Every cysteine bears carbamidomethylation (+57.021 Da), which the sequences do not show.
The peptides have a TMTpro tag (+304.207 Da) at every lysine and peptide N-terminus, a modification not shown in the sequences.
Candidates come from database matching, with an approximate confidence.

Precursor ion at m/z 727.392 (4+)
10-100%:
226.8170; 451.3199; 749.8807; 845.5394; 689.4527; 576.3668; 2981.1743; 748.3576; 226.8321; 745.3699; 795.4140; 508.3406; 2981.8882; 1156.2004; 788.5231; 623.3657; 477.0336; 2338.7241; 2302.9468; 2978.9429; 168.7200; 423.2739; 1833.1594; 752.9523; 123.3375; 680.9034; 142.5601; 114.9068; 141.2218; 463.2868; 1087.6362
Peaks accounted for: 451.3199 (y1 +K), 508.3406 (y2 +G), 623.3657 (y3 +D), 795.4140 (y5 +GD), 749.8807 (y11^2), 463.2868 (b2 +GT), 576.3668 (b3 +L), 689.4527 (b4 +L), 788.5231 (b5 +V), 845.5394 (b6 +G)
Ranked matches:
* GTLLVGLEGTYPPFSFQGDDGK (confidence 0.90)
Chemical formula: C121[13C]14H206N26[15N]4O40; Backbone bonds with an ion: 10 of 21; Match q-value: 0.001; Measured neutral mass: 2905.539 Da

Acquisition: Digested with trypsin. Acquired on Orbitrap Fusion Lumos.